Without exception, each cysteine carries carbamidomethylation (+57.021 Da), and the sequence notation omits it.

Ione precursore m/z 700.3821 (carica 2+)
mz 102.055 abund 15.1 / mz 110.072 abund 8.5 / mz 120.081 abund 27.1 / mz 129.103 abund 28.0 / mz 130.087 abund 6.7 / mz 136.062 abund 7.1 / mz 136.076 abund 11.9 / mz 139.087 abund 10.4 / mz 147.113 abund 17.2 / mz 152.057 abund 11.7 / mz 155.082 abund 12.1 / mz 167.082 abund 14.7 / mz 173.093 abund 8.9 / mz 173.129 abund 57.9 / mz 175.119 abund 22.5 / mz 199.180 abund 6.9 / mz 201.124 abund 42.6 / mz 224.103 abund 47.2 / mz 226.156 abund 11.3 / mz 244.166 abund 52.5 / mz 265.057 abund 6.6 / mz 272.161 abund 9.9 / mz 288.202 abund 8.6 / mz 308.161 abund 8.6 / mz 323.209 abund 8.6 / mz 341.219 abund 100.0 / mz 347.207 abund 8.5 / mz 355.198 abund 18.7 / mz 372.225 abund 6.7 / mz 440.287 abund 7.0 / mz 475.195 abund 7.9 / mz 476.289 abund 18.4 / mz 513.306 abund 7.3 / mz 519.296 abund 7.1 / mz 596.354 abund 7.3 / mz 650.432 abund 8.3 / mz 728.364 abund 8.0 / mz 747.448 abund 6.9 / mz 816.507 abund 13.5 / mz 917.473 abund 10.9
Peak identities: 147.113 = y1 +K, 244.166 = y2 +P, 341.219 = y3 +P, 440.287 = y4 +V, 201.124 = b2 +SI, 272.161 = b3 +A, 129.103 = y1-H2O, 130.087 = y1-NH3, 226.156 = y2-H2O, 323.209 = y3-H2O, 816.507 = y8-H2O, 355.198 = b4-H3PO4, 173.129 = a2
Ranking:
1. SIAT[Phospho]LPSPIVPPK | low, 55%
2. SIATLPS[Phospho]PIVPPK | low, 40%
The fragments leave the site open.
Source protein: phosphoserine phosphatase (NCU02004, Q7SFM8); Organism: Neurospora crassa; Measured neutral mass: 1398.750 Da

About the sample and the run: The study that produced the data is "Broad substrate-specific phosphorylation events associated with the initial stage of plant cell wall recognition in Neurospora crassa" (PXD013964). The sample was obtained from Neurospora crassa. Protein digestion was performed with trypsin. Measured on Q Exactive.